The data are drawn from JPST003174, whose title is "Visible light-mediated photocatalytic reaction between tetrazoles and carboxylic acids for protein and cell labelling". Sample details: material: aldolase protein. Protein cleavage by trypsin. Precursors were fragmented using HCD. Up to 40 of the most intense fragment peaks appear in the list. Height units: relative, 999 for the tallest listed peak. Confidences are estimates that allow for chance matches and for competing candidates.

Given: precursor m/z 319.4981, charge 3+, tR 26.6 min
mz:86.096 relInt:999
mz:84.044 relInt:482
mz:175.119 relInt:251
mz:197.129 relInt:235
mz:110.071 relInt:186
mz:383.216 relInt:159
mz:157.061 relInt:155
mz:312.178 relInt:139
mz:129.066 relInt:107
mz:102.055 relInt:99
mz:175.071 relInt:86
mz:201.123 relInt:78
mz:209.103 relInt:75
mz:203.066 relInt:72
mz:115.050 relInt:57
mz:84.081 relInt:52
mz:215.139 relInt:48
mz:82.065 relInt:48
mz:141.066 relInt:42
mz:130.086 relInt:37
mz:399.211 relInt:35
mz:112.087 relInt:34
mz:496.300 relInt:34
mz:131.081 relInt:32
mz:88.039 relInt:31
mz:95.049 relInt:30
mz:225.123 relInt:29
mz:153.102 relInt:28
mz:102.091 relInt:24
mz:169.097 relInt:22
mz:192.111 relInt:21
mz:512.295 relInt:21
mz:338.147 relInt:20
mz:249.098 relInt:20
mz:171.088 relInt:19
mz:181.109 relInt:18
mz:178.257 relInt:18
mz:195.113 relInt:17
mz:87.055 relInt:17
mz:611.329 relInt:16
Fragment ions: none made
Putative peptide: unidentified
Precursor neutral mass: 955.472 Da